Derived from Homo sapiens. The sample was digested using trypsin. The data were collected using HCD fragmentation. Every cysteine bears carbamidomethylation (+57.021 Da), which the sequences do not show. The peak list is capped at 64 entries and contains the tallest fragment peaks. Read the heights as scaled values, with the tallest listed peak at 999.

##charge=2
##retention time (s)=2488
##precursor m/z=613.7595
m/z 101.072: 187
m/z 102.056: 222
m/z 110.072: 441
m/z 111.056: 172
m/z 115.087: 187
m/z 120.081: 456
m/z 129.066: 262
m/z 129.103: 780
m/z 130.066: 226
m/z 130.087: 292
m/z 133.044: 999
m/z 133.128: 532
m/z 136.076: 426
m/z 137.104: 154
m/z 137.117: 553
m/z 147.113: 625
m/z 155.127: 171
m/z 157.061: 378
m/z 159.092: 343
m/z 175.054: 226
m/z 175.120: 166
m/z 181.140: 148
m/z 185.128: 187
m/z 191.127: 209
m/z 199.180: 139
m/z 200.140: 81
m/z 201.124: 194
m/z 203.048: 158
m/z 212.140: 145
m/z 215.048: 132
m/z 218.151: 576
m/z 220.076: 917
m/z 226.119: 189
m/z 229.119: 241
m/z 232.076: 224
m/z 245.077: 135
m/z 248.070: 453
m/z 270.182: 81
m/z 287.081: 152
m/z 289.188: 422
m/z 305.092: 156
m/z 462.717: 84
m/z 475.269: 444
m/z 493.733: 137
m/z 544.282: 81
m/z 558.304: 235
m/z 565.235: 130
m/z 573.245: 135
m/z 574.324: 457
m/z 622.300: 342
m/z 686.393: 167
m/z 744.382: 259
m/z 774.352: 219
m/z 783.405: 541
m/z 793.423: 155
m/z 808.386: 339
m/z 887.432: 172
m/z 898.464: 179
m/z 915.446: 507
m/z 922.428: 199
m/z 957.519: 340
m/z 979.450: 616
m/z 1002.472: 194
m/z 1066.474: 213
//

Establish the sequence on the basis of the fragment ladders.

The 2+ precursor ion, m/z 613.7595, has neutral mass 1225.504 Da.

Series: y; read from: C-terminus; start: water plus a proton (19.018):
y1 147.113: +128.095 = K
y2 218.151: +71.038 = A
y3 289.188: +71.037 = A
y4 475.269: +186.081 = W
y5 622.300: +147.031 = M(+15.99)
y6 808.386: +186.086 = W
y7 922.428: +114.042 = N
y8 979.450: +57.022 = G
y9 1066.474: +87.024 = S
Gap between the last y ion and the whole peptide (MH+): 160.04 = C(+57.02)

Series: b; read from: N-terminus; start: a proton (1.007):
b2 248.070: +247.063 = possibly C(+57.02) + S (order not shown)
b3 305.092: +57.022 = G

The peptide comes out as CSGNWM(+15.99)WAAK, calculated mass 1225.501 Da.

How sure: 99%
Peak labels: {"y1": 147.113, "y2": 218.151, "y3": 289.188, "y4": 475.269, "y5": 622.300, "y6": 808.386, "y7": 922.428, "y8": 979.450, "y9": 1066.474, "b2": 248.070, "b3": 305.092, "y1-18": 129.103, "y1-17": 130.087, "y2-18": 200.140, "y2-17": 201.124, "y5-64": 558.304, "y6-64": 744.382, "y8-64": 915.446, "b3-18": 287.081, "a1": 133.044, "a2": 220.076, "imm W": 159.092}